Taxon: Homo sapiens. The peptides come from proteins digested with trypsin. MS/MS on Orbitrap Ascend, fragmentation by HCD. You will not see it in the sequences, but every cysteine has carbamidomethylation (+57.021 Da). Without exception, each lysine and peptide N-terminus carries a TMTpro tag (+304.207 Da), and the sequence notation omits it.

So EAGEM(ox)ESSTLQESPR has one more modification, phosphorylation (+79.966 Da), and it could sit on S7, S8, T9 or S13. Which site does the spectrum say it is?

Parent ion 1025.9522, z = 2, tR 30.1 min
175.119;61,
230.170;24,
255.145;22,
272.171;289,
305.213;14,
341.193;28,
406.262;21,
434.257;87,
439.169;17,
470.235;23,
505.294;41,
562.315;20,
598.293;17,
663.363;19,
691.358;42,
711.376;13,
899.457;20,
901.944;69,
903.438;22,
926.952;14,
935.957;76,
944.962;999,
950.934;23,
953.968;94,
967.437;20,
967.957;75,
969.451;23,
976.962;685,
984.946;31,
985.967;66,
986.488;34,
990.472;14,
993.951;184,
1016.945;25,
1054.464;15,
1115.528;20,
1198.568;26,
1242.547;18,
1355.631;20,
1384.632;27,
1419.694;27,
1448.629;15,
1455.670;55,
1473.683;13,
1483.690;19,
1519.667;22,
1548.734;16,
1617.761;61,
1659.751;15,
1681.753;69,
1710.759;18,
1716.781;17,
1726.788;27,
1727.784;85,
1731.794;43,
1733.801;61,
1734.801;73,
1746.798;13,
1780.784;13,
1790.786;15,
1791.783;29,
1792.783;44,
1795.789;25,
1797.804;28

The residue carrying it is S13: EAGEM(ox)ESSTLQES(ph)PR. Placement on S13 fits b9 at 1242.547, b10 at 1355.631 and b11 at 1483.690; placement on T9 does not. Placement on S13 fits b9 at 1242.547, b10 at 1355.631 and b11 at 1483.690; placement on S8 does not. The observation of b9 at 1242.547, b10 at 1355.631 and b11 at 1483.690 is consistent with S13 and inconsistent with S7.

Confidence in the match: 99%
Matched peaks: [(175.119, "y1"), (255.145, "y2-NH3"), (272.171, "y2"), (305.213, "tag ion"), (341.193, "y3-H3PO4"), (406.262, "a1"), (434.257, "b1"), (439.169, "y3"), (470.235, "y4-H3PO4"), (505.294, "b2"), (562.315, "b3"), (598.293, "y5-H3PO4"), (663.363, "a4"), (691.358, "b4"), (711.376, "y6-H3PO4"), (899.457, "y8-H3PO4"), (903.438, "b6-CH4SO"), (967.437, "b6"), (976.962, "precursor-H3PO4++"), (986.488, "y9-H3PO4"), (990.472, "b7-CH4SO"), (993.951, "precursor-CH4SO++"), (1016.945, "precursor-H2O++"), (1054.464, "b7"), (1115.528, "y10-H3PO4"), (1242.547, "b9"), (1355.631, "b10"), (1419.694, "b11-CH4SO"), (1448.629, "y13-H3PO4"), (1483.690, "b11"), (1519.667, "y14-H3PO4"), (1548.734, "b12-CH4SO"), (1681.753, "b13-H3PO4")]